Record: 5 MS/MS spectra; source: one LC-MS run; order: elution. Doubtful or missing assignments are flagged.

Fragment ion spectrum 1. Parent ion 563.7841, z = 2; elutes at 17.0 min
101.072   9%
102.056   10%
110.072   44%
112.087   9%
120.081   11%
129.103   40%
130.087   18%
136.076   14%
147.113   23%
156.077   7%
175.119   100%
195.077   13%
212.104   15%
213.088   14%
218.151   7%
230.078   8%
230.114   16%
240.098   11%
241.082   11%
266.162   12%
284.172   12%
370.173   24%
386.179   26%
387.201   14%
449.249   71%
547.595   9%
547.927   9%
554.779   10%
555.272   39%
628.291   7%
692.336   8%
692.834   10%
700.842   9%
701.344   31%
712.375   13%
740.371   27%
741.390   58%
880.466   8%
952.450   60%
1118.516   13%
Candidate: NN(deam)RPSGIPDR - 0.65; or anything else - 0.35
Identified fragments:
101.072   9% <unknown>
102.056   10% <unknown>
110.072   44% <unknown>
112.087   9% <R-NH3 immonium>
120.081   11% <unknown>
129.103   40% <unknown>
130.087   18% <unknown>
136.076   14% <unknown>
147.113   23% <unknown>
156.077   7% <unknown>
175.119   100% <y1>
195.077   13% <unknown>
212.104   15% <unknown>
213.088   14% <internal PD>
218.151   7% <unknown>
230.078   8% <b2>
230.114   16% <unknown>
240.098   11% <unknown>
241.082   11% <unknown>
266.162   12% <unknown>
284.172   12% <unknown>
370.173   24% <y3-NH3>
386.179   26% <b3>
387.201   14% <y3>
449.249   71% <y8²⁺>
547.595   9% <unknown>
547.927   9% <unknown>
554.779   10% <parent-H2O²⁺>
555.272   39% <parent-NH3²⁺>
628.291   7% <unknown>
692.336   8% <unknown>
692.834   10% <unknown>
700.842   9% <unknown>
701.344   31% <unknown>
712.375   13% <a7>
740.371   27% <b7>
741.390   58% <y7>
880.466   8% <y8-NH3>
952.450   60% <b9>
1118.516   13% <unknown>

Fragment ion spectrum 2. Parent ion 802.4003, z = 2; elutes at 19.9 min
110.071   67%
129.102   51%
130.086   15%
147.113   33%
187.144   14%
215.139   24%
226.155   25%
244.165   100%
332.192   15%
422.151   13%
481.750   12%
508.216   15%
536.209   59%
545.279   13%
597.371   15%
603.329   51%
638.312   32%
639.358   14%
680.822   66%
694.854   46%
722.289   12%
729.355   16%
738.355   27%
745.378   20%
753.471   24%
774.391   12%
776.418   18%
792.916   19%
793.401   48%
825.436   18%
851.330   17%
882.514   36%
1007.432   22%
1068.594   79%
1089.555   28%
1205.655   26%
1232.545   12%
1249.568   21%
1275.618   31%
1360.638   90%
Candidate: DN(-nh3)SVHWERPQKPK - 0.70; or anything else - 0.30
Identified fragments:
110.071   67% <H immonium>
129.102   51% <y1-H2O>
130.086   15% <y1-NH3>
147.113   33% <y1>
187.144   14% <unknown>
215.139   24% <unknown>
226.155   25% <y2-H2O>
244.165   100% <y2>
332.192   15% <unknown>
422.151   13% <unknown>
481.750   12% <unknown>
508.216   15% <a5>
536.209   59% <b5>
545.279   13% <unknown>
597.371   15% <y5>
603.329   51% <y9²⁺>
638.312   32% <unknown>
639.358   14% <unknown>
680.822   66% <b11²⁺>
694.854   46% <unknown>
722.289   12% <b6>
729.355   16% <b12²⁺>
738.355   27% <unknown>
745.378   20% <unknown>
753.471   24% <y6>
774.391   12% <unknown>
776.418   18% <unknown>
792.916   19% <unknown>
793.401   48% <parent-H2O²⁺>
825.436   18% <unknown>
851.330   17% <b7>
882.514   36% <y7>
1007.432   22% <b8>
1068.594   79% <y8>
1089.555   28% <unknown>
1205.655   26% <y9>
1232.545   12% <b10>
1249.568   21% <unknown>
1275.618   31% <unknown>
1360.638   90% <b11>

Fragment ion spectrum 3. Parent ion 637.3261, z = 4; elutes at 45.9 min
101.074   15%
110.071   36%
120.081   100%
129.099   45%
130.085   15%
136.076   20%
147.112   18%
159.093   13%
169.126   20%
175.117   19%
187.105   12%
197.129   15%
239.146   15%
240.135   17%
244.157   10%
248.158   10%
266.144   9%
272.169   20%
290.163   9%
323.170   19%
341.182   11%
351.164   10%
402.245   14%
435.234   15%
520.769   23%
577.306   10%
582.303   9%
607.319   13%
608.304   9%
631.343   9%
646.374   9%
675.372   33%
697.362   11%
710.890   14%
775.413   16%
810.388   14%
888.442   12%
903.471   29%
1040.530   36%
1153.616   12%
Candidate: QKPDGVFQED(-h2o)APVIHQEMIGGLR - 0.25; or QKPDGVFQE(-h2o)DAPVIHQEMIGGLR - 0.10; or anything else - 0.65
Identified fragments for the first candidate:
101.074   15% <unknown>
110.071   36% <H immonium>
120.081   100% <b2-H2O²⁺>
129.099   45% <unknown>
130.085   15% <unknown>
136.076   20% <unknown>
147.112   18% <unknown>
159.093   13% <unknown>
169.126   20% <unknown>
175.117   19% <y1>
187.105   12% <unknown>
197.129   15% <internal PV>
239.146   15% <unknown>
240.135   17% <b2-NH3>
244.157   10% <unknown>
248.158   10% <unknown>
266.144   9% <unknown>
272.169   20% <unknown>
290.163   9% <unknown>
323.170   19% <unknown>
341.182   11% <internal KPD>
351.164   10% <unknown>
402.245   14% <y4>
435.234   15% <unknown>
520.769   23% <y9²⁺>
577.306   10% <y10²⁺>
582.303   9% <unknown>
607.319   13% <b6-H2O>
608.304   9% <b6-NH3>
631.343   9% <unknown>
646.374   9% <y6>
675.372   33% <y12²⁺>
697.362   11% <unknown>
710.890   14% <y13²⁺>
775.413   16% <y7>
810.388   14% <unknown>
888.442   12% <unknown>
903.471   29% <y8>
1040.530   36% <y9>
1153.616   12% <y10>

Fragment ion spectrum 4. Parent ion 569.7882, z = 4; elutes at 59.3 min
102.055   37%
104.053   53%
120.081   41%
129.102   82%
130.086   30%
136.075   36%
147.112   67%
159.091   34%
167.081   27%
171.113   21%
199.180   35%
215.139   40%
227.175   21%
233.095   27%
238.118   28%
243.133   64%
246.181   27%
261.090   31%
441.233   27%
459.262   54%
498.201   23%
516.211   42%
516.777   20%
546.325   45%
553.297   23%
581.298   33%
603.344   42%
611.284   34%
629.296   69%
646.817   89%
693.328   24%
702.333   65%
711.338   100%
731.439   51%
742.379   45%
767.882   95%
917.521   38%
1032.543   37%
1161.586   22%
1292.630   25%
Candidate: MGPTELLIEMEDWKGDK(cam)VK - 0.40; or MGPTELLIEMEDWK(cam)GDKVK - 0.30; or anything else - 0.30
Identified fragments for the first candidate:
102.055   37% <E immonium>
104.053   53% <M immonium>
120.081   41% <unknown>
129.102   82% <y1-H2O>
130.086   30% <y1-NH3>
136.075   36% <unknown>
147.112   67% <y1>
159.091   34% <W immonium>
167.081   27% <unknown>
171.113   21% <unknown>
199.180   35% <internal LL-CO>
215.139   40% <internal EL-CO>
227.175   21% <internal LL>
233.095   27% <internal EM-CO>
238.118   28% <unknown>
243.133   64% <internal EL>
246.181   27% <y2>
261.090   31% <internal EM>
441.233   27% <internal PTEL>
459.262   54% <y7²⁺>
498.201   23% <b5-H2O>
516.211   42% <b5>
516.777   20% <y8²⁺>
546.325   45% <y4>
553.297   23% <unknown>
581.298   33% <y9²⁺>
603.344   42% <y5>
611.284   34% <b6-H2O>
629.296   69% <b6>
646.817   89% <y10²⁺>
693.328   24% <unknown>
702.333   65% <y11-H2O²⁺>
711.338   100% <y11²⁺>
731.439   51% <y6>
742.379   45% <b7>
767.882   95% <y12²⁺>
917.521   38% <y7>
1032.543   37% <y8>
1161.586   22% <y9>
1292.630   25% <y10>

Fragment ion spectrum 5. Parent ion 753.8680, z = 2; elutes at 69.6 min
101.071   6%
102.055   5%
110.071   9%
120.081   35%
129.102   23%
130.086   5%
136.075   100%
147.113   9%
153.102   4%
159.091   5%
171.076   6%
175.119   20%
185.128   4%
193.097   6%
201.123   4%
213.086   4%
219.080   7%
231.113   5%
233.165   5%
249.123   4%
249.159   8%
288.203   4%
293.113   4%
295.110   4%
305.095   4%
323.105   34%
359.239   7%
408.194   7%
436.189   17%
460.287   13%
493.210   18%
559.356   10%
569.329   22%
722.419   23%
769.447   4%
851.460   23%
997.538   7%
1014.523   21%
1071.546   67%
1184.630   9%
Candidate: (fo)-MYLGYEYVTAIR - 0.85; or anything else - 0.15
Chemical formula: C70H103N15O20S
Taxon: Homo sapiens
Identified fragments:
101.071   6% <unknown>
102.055   5% <E immonium>
110.071   9% <unknown>
120.081   35% <unknown>
129.102   23% <unknown>
130.086   5% <unknown>
136.075   100% <Y immonium>
147.113   9% <unknown>
153.102   4% <unknown>
159.091   5% <unknown>
171.076   6% <unknown>
175.119   20% <y1>
185.128   4% <internal AI>
193.097   6% <unknown>
201.123   4% <internal VT>
213.086   4% <unknown>
219.080   7% <unknown>
231.113   5% <unknown>
233.165   5% <unknown>
249.123   4% <unknown>
249.159   8% <unknown>
288.203   4% <y2>
293.113   4% <internal YE>
295.110   4% <a2>
305.095   4% <b2-H2O>
323.105   34% <b2>
359.239   7% <y3>
408.194   7% <a3>
436.189   17% <b3>
460.287   13% <y4>
493.210   18% <b4>
559.356   10% <y5>
569.329   22% <unknown>
722.419   23% <y6>
769.447   4% <unknown>
851.460   23% <y7>
997.538   7% <unknown>
1014.523   21% <y8>
1071.546   67% <y9>
1184.630   9% <y10>

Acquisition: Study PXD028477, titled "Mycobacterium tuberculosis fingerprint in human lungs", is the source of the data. The study covers Homo sapiens and Mycobacterium tuberculosis H37Rv. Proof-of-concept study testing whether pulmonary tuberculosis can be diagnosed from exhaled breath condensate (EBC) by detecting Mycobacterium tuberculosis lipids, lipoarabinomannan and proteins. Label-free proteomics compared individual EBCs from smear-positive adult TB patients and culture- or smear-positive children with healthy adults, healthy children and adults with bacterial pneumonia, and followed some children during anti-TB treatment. Sample conditions: material: exhaled breath condensate; extract: total protein, trypsin digest. Proteins were cut into peptides with trypsin. Spectra from Q Exactive HF-X.